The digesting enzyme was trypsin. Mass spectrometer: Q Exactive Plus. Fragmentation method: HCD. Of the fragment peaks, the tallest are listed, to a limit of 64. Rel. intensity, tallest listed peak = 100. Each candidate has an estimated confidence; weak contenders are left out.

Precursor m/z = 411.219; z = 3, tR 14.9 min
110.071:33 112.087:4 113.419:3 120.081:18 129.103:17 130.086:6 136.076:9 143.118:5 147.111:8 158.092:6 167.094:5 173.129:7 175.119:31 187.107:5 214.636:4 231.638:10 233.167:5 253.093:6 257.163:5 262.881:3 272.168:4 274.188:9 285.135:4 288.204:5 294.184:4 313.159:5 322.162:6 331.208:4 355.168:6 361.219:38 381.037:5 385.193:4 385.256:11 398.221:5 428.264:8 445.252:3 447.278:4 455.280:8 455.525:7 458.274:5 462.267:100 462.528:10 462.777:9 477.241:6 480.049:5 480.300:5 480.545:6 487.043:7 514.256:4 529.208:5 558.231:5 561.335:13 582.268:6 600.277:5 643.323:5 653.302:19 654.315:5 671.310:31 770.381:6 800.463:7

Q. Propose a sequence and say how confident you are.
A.
1. LFHDSAVTSVR | firm, 99%

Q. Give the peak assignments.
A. y(1) = 175.12 | y(2) = 274.19 | y(3) = 361.22 | y(4) = 462.27 | y(4) 2+ = 231.64 | y(5) = 561.34 | b(3) = 398.22 | b(5) = 600.28 | b(6) = 671.31 | b(7) = 770.38 | y(1)-NH3 = 158.09 | y(2)-NH3 = 257.16 | y(5)-H2O 2+ = 272.17 | y(9)-H2O 2+ = 477.24 | b(5)-H2O = 582.27 | b(6)-H2O = 653.30 | a(2) = 233.17 | a(6) = 643.32 | int. SV = 187.11 | int. HD = 253.09 | int. FH = 285.14 | imm. H = 110.07 | imm. R-NH3 = 112.09 | imm. F = 120.08

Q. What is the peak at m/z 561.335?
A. Identity of m/z 561.335: y(5) - the last 5 residues (VTSVR), charge 1+.

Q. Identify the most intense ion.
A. The identity of the m/z 462.267 peak is y(4): the last 4 residues (TSVR), charge 1+.

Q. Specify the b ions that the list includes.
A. b3, b5, b6 and b7.

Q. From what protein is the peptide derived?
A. DDB1- and CUL4-associated factor 4 (DCAF4, Q8WV16), residues 367 to 377.